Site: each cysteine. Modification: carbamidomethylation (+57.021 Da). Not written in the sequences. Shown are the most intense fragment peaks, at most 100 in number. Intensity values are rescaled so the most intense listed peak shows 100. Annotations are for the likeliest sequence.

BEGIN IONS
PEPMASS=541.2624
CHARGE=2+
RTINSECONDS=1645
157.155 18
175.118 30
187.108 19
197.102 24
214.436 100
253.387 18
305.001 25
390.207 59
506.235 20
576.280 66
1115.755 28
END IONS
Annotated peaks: y1 +R (175.118), y4 +GGT (390.207), y5 +W (576.280), b5 (506.235)
Match: [Gln->pyro-Glu]-QVASHWGGTR
Posterior probability: 0.90
Calculated monoisotopic mass: 1080.5101 Da
Mass error: +0.1 ppm
Matched intensity: 43%
Neutral mass: 1080.510 Da
Order not shown by the fragments: Q1-H5, G7-T9

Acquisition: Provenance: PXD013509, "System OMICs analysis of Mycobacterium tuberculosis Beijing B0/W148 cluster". Sample: Mycobacterium tuberculosis. Proteogenomic and multi-omics characterisation of Mycobacterium tuberculosis strain RUS_B0, a representative of the Beijing B0/W148 cluster, compared with reference strain H37Rv. Label-free proteomics of cultured cells was combined with genome and RNA-seq data to find expression differences, correct gene start sites and identify new genes; the H37Rv proteome came from a separate dataset. The enzyme used for digestion was trypsin. The instrument was Q Exactive.